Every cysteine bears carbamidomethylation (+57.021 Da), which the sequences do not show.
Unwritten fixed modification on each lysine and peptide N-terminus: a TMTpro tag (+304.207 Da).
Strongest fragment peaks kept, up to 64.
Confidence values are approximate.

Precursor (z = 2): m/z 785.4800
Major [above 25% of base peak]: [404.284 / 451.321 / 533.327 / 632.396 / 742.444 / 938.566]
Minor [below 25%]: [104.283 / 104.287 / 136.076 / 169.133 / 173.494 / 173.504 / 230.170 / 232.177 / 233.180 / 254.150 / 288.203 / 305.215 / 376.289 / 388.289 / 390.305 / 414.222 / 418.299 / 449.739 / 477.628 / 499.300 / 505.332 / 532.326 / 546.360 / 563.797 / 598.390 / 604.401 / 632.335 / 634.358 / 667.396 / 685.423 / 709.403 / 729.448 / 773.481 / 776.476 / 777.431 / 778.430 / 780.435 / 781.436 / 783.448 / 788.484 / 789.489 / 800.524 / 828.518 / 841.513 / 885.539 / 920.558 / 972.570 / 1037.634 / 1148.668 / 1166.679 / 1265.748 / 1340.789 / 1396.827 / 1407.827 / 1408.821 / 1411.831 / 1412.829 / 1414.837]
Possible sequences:
* VEVPVGSFK (near certain, 99%)
Modifications: only the fixed ones; Precursor mass error: +2.0 ppm; Explained intensity: 68%; Bond coverage: 8 of 8; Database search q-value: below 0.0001; Protein: Plectin (Plec, Q9QXS1); Precursor neutral mass: 1568.945 Da; Order not fixed by the main ion series: none
Ions assigned: internal-PVG 254.150, whole tag 305.215, a1 376.289, b1 404.284, y1 451.321, a2 505.332, b2 533.327, y2 598.390, a3 604.401, b3 632.396, y3 685.423, b4 729.448, y4 742.444, parent-H2O++ 776.476, a5 800.524, b5 828.518, y5 841.513, b6 885.539, y6-H2O 920.558, y6 938.566, b7 972.570, y7 1037.634, y8-H2O 1148.668, y8 1166.679

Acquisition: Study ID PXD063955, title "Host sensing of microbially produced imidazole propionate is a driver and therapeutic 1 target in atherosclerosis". Taxonomy: Mus musculus. Protease: trypsin. Fragmentation: HCD; instrument: Orbitrap Fusion.